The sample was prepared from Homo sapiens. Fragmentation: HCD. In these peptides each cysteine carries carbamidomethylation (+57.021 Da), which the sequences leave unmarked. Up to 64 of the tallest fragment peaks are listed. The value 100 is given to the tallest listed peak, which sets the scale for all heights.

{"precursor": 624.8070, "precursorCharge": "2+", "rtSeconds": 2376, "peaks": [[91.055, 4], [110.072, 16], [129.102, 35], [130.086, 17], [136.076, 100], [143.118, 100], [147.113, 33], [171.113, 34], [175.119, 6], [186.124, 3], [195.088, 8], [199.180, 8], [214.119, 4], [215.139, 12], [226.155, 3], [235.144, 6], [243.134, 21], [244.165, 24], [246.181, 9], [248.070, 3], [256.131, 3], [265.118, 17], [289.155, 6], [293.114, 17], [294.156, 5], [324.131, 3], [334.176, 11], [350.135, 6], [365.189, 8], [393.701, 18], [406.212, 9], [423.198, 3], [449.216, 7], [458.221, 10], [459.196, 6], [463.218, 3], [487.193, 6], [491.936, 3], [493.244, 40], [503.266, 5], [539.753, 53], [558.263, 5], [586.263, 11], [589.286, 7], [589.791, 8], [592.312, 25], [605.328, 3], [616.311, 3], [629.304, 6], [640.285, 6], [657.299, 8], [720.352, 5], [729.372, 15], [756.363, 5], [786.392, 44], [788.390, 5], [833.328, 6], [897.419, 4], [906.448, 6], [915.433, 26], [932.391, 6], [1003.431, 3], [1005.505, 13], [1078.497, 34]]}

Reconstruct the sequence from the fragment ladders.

With a charge of 2+, the precursor at m/z 624.8070 amounts to 1247.599 Da as a neutral molecule.

y ladder as read from the C-terminus, with water plus a proton (19.018) as the base:
y1 147.113: +128.095 = K
y2 246.181: +99.068 = V
y3 406.212: +160.031 = C(+57.02)
y4 493.244: +87.032 = S
y5 592.312: +99.068 = V
y6 729.372: +137.060 = H
y7 786.392: +57.020 = G
y8 915.433: +129.041 = E
y9 1078.497: +163.064 = Y
From the last y ion to the intact peptide (MH+): 170.11 = possibly A + V, or G + L/I

Series: b; read from: N-terminus; start: a proton (1.007):
b2 171.113: +170.106 = possibly A + V, or G + L/I
b3 334.176: +163.063 = Y
b4 463.218: +129.042 = E
b6 657.299: +194.081 = possibly G + H
b7 756.363: +99.064 = V
b9 1003.431: +247.068 = possibly C(+57.02) + S
Gap between the last b ion and the whole peptide (MH+, less water): 227.17 = possibly K + V

What the steps support is <gap 170.106>YEGHVSCVK; they leave the rest open.

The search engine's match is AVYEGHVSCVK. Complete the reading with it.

170.106 Da is AV, whose residues add up to 170.106.
Calculated mass 1247.597 Da; observed 1247.599 Da.

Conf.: 99%
What each peak is: 147.113 [y1], 246.181 [y2], 406.212 [y3], 493.244 [y4], 592.312 [y5], 729.372 [y6], 365.189 [y6++], 786.392 [y7], 393.701 [y7++], 915.433 [y8], 458.221 [y8++], 1078.497 [y9], 539.753 [y9++], 589.286 [y10++], 171.113 [b2], 334.176 [b3], 463.218 [b4], 657.299 [b6], 756.363 [b7], 1003.431 [b9], 129.102 [y1-H2O], 130.086 [y1-NH3], 897.419 [y8-H2O], 449.216 [y8-H2O++], 143.118 [a2], 629.304 [a6], 195.088 [internal GH], 248.070 [internal SC], 265.118 [internal YE-CO], 293.114 [internal YE], 294.156 [internal GHV], 324.131 [internal EGH], 350.135 [internal YEG], 423.198 [internal EGHV], 487.193 [internal YEGH], 110.072 [immonium H], 136.076 [immonium Y], 589.791 [y10++ iso1]